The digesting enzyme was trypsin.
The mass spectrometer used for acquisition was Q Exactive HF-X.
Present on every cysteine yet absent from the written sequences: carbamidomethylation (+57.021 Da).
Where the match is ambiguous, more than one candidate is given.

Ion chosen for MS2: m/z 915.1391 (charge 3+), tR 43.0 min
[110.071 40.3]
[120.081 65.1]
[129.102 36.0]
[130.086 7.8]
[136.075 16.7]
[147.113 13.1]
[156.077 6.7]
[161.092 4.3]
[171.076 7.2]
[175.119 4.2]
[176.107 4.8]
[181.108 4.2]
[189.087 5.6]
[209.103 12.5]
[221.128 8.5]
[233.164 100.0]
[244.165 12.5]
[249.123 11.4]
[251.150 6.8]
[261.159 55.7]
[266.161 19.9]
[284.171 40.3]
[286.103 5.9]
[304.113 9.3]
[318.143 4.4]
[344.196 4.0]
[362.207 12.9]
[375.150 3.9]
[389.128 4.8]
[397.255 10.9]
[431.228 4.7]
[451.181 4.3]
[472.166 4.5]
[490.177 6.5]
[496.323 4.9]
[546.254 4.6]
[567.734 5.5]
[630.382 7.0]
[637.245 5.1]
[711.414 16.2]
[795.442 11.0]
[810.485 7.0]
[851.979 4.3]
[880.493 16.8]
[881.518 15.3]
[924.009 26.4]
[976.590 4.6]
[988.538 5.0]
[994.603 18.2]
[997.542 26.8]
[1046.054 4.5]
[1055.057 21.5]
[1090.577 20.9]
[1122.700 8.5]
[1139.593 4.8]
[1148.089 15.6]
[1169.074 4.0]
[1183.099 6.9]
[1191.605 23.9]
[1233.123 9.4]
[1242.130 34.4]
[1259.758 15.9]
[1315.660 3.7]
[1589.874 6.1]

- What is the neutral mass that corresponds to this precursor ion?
  From (m/z − 1.00728) × 3 we get 2742.395 Da.

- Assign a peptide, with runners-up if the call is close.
  IFTSDADFSGITNDHKLAVSQVIHK, very strong, 99%

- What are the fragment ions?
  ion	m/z
H immonium	110.071
F immonium	120.081
y1-H2O	129.102
y1-NH3	130.086
y1	147.113
int. TS-CO	161.092
int. TS-H2O	171.076
int. TS	189.087
int. FT-CO	221.128
a2	233.164
int. FT	249.123
int. IH	251.150
b2	261.159
y2-H2O	266.161
y2	284.171
int. TSD-H2O	286.103
int. TSD	304.113
b3-H2O	344.196
b3	362.207
int. TSDA	375.150
int. SDAD	389.128
y3	397.255
b4-H2O	431.228
int. FTSD	451.181
y4	496.323
b5-H2O	546.254
y11++	630.382
y6	711.414
y14++	795.442
y7	810.485
y15++	851.979
y16++	880.493
y8	881.518
y17++	924.009
y9-H2O	976.590
y18-H2O++	988.538
y9	994.603
y18++	997.542
y19-H2O++	1046.054
y19++	1055.057
y20++	1090.577
y10	1122.700
y21++	1148.089
y22-NH3++	1183.099
y22++	1191.605
y23-H2O++	1233.123
y23++	1242.130
y11	1259.758
y24++	1315.660
y14	1589.874

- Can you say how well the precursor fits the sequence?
  Since the calculated m/z is 915.1398, the error works out to -0.8 ppm.

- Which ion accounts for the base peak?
  The peak at m/z 233.164 belongs to a2, i.e. the first 2 residues (IF), charge 1+, minus CO.

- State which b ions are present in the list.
  b2 and b3.

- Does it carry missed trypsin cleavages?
  Missed sites: 1, after K16.